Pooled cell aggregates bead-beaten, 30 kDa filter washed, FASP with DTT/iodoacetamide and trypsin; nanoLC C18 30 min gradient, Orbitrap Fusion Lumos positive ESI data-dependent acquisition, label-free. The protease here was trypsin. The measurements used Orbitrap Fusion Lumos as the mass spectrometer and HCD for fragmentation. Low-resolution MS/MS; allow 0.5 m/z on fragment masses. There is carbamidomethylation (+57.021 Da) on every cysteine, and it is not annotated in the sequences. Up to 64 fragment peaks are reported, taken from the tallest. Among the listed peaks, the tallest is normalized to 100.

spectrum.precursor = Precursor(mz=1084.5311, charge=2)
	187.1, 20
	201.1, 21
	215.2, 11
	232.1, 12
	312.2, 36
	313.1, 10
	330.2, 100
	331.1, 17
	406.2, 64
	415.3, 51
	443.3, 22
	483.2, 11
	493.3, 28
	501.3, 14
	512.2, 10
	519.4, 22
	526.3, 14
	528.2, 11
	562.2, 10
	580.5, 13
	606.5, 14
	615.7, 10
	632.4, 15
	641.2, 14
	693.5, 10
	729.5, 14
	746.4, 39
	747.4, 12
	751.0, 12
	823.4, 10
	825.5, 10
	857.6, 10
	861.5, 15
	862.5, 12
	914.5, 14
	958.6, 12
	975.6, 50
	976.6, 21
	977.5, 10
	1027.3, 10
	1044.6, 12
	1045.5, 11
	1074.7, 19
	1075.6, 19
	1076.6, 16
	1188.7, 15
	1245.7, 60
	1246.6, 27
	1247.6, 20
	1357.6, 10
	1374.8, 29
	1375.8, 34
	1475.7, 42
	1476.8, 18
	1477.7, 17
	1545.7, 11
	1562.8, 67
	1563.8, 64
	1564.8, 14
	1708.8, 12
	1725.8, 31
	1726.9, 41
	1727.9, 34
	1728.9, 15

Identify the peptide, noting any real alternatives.
ITDIYSTEGNVNDNLLCVK, near certain, 99%

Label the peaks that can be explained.
406.2 → y3 +CVK
519.4 → y4 +L
632.4 → y5 +L
746.4 → y6 +N
861.5 → y7 +D
975.6 → y8 +N
1074.7 → y9 +V
1188.7 → y10 +N
1245.7 → y11 +G
1374.8 → y12 +E
1475.7 → y13 +T
1562.8 → y14 +S
1725.8 → y15 +Y
215.2 → b2 +IT
330.2 → b3 +D
443.3 → b4 +I
606.5 → b5 +Y
693.5 → b6 +S
501.3 → y4-H2O
958.6 → y8-NH3
1357.6 → y12-NH3
1545.7 → y14-NH3
1708.8 → y15-NH3
312.2 → b3-H2O
187.1 → a2
415.3 → a4
729.5 → y6-NH3 or y13-H2O²⁺
747.4 → y6+i
976.6 → y8+i
1246.6 → y11+i
1476.8 → y13+i
1563.8 → y14+i

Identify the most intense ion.
The peak at m/z 330.2 is the ion b3, which here means the first 3 residues (ITD), charge 1+.

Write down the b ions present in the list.
b2, b3, b4, b5 and b6.